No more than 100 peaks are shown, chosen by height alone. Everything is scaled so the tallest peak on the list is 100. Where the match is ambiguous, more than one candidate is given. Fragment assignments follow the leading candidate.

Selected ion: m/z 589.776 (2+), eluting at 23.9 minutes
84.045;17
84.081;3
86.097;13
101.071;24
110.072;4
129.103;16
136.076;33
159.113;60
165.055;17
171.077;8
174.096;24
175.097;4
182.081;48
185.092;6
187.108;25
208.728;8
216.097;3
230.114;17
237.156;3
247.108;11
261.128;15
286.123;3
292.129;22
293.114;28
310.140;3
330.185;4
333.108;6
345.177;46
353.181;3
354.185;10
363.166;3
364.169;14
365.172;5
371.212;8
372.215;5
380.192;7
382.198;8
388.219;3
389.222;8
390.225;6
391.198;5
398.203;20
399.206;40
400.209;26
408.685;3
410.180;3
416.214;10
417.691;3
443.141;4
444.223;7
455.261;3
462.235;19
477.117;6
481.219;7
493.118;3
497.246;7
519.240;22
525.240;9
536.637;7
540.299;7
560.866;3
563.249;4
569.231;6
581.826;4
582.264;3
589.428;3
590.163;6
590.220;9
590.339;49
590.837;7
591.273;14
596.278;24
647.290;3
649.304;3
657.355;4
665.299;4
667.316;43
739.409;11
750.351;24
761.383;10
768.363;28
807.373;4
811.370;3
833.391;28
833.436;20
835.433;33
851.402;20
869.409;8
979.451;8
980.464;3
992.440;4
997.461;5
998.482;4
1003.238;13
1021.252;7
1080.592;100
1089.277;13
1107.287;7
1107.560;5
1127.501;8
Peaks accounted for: {"182.081": "y1 +Y", "310.140": "y2 +Q", "992.440": "y9", "187.108": "b2 +SV", "525.240": "b5 +NSH", "596.278": "b6 +A", "667.316": "b7 +A", "768.363": "b8 +T", "869.409": "b9 +T", "997.461": "b10 +Q", "292.129": "y2-H2O", "293.114": "y2-NH3", "649.304": "b7-H2O", "750.351": "b8-H2O", "851.402": "b9-H2O", "979.451": "b10-H2O", "159.113": "a2", "497.246": "a5", "345.177": "internal AATT", "410.180": "internal NSHA", "84.045": "imm. Q-NH3", "101.071": "imm. Q", "110.072": "imm. H", "136.076": "imm. Y"}
Putative IDs:
- SVNSHAATTQY, probability 0.99
Formula: C49H75N15O19 | Calculated mass: 1177.5364 Da | Bond coverage: 7 of 10 | Protein: Bone morphogenetic protein receptor type-2 (BMPR2, Q13873) | Protein positions: 815-825

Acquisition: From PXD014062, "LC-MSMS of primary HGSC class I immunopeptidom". The biological material was derived from Homo sapiens. Experimental condition: material: ovarian tumor tissue; clinical group: high-grade serous ovarian carcinoma; extract: MHC class I immunoprecipitated peptides (W6/32). The workflow contained no protease digestion step. Spectrometer: Q Exactive HF.